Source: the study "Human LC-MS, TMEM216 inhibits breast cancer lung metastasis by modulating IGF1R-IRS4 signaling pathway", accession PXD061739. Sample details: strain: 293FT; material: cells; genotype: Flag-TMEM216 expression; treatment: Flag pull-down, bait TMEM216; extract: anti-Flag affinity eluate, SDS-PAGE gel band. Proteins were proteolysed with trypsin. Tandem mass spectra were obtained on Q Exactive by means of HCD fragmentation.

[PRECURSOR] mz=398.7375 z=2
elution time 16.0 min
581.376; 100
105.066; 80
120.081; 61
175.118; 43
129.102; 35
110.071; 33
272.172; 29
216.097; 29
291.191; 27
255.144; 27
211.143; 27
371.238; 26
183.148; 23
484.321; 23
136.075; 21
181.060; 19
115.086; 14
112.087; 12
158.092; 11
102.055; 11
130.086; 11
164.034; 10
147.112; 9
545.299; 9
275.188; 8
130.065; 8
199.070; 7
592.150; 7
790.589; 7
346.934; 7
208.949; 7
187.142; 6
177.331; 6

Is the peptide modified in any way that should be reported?
No reportable modification.

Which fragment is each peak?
{"y5": 581.376, "y1": 175.118, "y2": 272.172, "b2": 216.097, "y5^2+": 291.191, "y2-NH3": 255.144, "int(PL)": 211.143, "y3": 371.238, "int(PL-CO)": 183.148, "y4": 484.321, "imm R-NH3": 112.087, "y1-NH3": 158.092, "b2-NH3": 199.070}

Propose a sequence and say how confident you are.
1. SQPLVPR, probability 99%